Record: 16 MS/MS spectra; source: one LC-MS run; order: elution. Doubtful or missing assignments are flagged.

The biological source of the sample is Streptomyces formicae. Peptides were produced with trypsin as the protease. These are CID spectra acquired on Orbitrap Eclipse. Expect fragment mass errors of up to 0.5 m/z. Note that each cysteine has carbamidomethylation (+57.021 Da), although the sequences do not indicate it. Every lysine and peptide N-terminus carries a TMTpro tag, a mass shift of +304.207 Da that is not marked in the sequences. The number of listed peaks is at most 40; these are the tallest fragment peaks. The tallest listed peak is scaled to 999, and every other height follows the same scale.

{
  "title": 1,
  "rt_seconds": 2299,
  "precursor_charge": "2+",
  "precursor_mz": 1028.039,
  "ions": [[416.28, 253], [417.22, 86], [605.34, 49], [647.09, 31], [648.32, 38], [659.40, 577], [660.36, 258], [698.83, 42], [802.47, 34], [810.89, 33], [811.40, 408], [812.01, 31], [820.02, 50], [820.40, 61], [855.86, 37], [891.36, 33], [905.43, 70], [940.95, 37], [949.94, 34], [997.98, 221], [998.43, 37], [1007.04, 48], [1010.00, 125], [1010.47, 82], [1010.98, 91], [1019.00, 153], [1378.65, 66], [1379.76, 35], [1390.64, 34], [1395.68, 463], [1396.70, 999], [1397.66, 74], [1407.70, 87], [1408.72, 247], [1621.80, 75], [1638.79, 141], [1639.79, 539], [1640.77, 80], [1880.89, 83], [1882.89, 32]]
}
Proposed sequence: none found
Precursor neutral mass: 2054.063 Da

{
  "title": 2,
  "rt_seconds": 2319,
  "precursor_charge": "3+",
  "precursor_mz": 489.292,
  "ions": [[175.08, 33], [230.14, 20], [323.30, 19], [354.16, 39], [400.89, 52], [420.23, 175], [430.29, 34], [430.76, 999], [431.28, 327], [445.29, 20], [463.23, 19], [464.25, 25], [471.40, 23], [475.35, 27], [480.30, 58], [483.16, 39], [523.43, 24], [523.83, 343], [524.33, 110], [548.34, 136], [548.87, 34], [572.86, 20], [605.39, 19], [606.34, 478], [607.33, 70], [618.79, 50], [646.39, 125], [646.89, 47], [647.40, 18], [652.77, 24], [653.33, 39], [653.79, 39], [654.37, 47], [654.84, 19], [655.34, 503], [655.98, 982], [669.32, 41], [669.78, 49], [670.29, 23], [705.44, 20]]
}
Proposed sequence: DADGKPVR, 0.60
Precursor neutral mass: 1464.854 Da
Annotated peaks: {"175.08": "y1", "354.16": "y3-NH3", "420.23": "b1", "430.76": "y5^2+", "523.83": "y7^2+", "548.34": "b5^2+", "606.34": "b3", "607.33": "b3 isotope", "646.39": "b7^2+"}

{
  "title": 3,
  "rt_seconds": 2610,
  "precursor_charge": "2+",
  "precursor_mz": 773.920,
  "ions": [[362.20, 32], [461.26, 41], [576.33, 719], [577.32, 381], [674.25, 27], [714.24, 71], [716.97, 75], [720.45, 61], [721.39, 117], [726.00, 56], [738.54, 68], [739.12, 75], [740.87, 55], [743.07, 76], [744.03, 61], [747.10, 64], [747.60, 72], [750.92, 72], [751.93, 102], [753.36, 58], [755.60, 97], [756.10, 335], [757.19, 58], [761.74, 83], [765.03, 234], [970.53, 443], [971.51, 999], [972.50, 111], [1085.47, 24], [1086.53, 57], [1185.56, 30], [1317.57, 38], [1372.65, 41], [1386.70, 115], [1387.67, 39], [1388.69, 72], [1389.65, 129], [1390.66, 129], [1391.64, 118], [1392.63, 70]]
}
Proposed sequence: no peptide assigned
Precursor neutral mass: 1545.825 Da

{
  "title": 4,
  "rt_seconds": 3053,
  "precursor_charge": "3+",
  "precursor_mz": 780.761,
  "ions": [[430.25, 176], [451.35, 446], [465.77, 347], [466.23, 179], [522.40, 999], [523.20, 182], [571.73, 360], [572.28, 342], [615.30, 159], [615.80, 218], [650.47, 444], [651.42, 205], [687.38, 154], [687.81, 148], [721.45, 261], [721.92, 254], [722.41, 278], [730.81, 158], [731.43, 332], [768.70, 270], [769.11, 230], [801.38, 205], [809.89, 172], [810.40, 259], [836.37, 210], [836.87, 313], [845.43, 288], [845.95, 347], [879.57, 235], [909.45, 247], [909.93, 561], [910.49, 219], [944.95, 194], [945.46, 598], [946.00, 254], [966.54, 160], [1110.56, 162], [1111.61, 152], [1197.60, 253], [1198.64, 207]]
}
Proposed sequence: TMGHAGAIVSGSSGTAQAK via the M+1 peak, 0.90
Theoretical neutral mass: 2338.2560 Da
Share of listed intensity explained: 63%
Precursor neutral mass: 2339.261 Da (M+1 peak)
Stretches of unproven order: T1-H4, A5-G6, I8-V9, G11-S12, G14-T15
Annotated peaks: {"430.25": "b6^2+", "451.35": "y1", "465.77": "b7^2+", "522.40": "y2", "571.73": "b9^2+", "615.80": "b10^2+", "650.47": "y3", "651.42": "y3 isotope", "687.38": "b12^2+", "721.45": "y4", "721.92": "b13-H2O^2+", "730.81": "b13^2+", "731.43": "b4", "810.40": "b15^2+", "845.43": "b16^2+", "879.57": "y6", "909.93": "b17^2+", "945.46": "b18^2+", "966.54": "y7", "1110.56": "y9", "1197.60": "y10", "1198.64": "y10 isotope"}

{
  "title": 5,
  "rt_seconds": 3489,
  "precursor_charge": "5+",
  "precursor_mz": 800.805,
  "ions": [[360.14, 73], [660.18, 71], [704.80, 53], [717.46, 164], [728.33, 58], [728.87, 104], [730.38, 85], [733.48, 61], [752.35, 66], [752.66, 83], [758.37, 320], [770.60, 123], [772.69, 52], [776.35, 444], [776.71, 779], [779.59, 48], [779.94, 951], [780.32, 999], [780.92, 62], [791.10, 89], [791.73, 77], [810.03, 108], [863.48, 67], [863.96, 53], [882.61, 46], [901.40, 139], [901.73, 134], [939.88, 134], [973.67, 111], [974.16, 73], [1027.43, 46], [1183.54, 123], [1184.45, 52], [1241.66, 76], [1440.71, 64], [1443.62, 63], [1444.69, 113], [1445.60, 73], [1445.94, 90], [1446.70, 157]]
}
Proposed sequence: no reliable match
Precursor neutral mass: 3998.989 Da

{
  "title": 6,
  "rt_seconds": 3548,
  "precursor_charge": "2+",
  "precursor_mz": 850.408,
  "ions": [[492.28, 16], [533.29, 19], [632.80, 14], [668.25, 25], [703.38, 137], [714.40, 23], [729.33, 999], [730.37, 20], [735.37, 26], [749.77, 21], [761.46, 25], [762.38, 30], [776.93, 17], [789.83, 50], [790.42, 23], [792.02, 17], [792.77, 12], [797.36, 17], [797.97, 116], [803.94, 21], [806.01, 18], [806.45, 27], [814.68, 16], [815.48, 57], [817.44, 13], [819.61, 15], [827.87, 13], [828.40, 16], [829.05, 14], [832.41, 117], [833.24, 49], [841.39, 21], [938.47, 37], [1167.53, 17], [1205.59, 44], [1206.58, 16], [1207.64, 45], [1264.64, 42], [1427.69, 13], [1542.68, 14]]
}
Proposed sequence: no peptide assigned
Precursor neutral mass: 1698.801 Da

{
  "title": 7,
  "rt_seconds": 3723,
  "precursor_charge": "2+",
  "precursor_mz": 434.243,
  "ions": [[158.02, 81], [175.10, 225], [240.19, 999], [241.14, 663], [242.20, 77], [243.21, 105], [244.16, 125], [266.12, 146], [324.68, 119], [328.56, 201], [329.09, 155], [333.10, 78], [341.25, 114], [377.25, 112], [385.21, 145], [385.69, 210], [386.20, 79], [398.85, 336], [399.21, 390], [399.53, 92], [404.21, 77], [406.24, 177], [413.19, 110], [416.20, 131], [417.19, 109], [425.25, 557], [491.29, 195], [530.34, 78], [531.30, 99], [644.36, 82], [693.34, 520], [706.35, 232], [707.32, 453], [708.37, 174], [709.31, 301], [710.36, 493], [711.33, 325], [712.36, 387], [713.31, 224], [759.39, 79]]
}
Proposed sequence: unidentified
Precursor neutral mass: 866.471 Da

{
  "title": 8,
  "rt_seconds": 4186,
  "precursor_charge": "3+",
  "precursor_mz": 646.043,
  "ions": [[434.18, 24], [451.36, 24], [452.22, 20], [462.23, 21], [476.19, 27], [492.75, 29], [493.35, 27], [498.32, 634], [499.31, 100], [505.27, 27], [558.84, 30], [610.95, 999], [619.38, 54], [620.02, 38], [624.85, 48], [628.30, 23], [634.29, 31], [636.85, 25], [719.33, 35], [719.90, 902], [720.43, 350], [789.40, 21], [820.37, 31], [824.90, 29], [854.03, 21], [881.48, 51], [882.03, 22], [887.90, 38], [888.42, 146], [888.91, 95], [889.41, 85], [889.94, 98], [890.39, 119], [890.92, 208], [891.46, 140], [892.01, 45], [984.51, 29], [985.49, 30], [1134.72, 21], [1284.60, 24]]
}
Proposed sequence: unknown
Precursor neutral mass: 1935.107 Da

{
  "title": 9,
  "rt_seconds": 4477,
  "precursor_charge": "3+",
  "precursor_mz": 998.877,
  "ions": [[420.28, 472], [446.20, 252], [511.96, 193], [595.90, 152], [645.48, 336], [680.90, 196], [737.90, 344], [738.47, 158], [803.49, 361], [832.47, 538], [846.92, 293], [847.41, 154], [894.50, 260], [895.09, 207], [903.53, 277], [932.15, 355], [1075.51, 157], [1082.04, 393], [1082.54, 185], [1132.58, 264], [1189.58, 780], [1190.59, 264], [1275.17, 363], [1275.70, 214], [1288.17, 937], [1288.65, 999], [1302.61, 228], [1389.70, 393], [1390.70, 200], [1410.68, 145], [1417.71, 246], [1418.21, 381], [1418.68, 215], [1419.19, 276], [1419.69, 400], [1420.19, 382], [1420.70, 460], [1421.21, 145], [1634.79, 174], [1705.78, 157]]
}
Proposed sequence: unidentified
Precursor neutral mass: 2993.609 Da

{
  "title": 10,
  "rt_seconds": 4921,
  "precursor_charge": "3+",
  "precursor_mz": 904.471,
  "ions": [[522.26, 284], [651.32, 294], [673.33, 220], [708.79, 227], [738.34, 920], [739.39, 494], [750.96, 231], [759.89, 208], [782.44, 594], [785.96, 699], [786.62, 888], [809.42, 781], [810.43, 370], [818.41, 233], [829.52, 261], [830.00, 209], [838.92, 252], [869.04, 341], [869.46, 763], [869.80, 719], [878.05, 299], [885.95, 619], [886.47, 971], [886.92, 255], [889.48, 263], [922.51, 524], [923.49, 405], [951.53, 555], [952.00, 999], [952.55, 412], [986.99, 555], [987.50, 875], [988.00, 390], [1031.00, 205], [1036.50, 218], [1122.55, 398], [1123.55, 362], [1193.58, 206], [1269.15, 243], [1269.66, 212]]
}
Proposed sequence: none found
Precursor neutral mass: 2710.391 Da

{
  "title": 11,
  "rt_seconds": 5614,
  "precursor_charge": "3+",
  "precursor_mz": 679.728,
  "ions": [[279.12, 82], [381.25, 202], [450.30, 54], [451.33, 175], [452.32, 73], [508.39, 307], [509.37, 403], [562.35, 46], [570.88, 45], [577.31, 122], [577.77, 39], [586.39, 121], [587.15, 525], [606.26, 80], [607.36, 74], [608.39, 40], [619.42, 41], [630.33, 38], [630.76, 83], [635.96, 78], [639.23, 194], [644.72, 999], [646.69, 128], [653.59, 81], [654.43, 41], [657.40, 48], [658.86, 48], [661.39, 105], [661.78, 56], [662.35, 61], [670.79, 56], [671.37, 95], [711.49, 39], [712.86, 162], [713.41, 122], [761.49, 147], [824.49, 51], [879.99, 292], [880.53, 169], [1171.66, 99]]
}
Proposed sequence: unknown
Precursor neutral mass: 2036.162 Da

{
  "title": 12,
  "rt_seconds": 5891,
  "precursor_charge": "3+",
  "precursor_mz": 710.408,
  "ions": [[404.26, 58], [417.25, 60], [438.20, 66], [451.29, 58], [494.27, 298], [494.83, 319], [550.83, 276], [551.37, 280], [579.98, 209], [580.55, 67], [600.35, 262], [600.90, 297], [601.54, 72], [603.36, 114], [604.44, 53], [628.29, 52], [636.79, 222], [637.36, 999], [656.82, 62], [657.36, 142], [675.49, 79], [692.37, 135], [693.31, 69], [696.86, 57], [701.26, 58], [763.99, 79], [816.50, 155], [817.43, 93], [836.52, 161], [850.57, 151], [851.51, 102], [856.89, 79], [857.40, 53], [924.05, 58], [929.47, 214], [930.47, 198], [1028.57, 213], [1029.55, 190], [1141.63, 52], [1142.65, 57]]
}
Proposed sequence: not identified
Precursor neutral mass: 2128.202 Da

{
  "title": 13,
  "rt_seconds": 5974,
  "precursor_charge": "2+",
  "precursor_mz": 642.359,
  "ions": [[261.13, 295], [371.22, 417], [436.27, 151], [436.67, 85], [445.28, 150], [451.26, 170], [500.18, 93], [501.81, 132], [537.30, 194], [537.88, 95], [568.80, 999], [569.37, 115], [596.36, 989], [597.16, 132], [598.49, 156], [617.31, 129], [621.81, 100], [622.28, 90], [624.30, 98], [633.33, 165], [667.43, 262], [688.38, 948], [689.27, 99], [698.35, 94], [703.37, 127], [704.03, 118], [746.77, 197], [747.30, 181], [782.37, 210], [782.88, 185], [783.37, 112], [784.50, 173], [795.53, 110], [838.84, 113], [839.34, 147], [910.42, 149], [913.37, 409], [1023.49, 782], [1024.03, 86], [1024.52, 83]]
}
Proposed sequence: unknown
Precursor neutral mass: 1282.703 Da

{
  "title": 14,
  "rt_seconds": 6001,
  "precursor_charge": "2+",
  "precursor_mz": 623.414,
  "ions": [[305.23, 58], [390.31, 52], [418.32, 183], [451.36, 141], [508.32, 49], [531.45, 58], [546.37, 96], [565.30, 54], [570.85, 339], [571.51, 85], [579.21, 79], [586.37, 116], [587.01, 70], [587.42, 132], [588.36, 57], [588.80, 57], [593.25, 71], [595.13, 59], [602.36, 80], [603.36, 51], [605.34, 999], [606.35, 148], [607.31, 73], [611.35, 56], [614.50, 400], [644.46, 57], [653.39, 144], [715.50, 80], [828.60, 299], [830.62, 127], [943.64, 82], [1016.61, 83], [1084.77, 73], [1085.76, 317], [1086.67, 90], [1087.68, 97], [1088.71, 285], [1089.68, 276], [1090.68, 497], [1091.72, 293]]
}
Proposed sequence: none found
Precursor neutral mass: 1244.813 Da

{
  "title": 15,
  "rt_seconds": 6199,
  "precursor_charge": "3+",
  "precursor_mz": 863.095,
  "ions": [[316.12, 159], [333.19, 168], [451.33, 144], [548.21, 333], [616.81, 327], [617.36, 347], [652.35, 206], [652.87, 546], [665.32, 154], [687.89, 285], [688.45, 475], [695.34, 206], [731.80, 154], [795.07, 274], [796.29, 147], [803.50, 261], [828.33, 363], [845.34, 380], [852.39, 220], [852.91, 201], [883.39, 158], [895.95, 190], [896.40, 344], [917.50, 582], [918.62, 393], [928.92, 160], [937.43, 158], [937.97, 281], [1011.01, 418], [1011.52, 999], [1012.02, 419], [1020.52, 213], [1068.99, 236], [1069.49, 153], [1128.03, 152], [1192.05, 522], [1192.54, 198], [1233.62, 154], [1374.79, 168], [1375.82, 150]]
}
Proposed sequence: unassigned
Precursor neutral mass: 2586.263 Da

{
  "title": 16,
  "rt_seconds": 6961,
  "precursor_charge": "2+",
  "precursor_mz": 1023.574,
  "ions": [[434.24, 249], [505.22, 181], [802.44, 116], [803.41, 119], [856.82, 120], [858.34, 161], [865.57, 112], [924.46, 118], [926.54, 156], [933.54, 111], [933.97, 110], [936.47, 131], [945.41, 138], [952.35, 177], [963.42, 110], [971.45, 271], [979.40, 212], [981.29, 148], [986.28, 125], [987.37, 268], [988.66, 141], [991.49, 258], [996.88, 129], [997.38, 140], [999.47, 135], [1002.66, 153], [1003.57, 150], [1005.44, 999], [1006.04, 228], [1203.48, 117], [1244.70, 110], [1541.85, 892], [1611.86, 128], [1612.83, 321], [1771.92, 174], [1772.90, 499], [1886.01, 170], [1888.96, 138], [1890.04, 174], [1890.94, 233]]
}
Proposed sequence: no reliable match
Precursor neutral mass: 2045.133 Da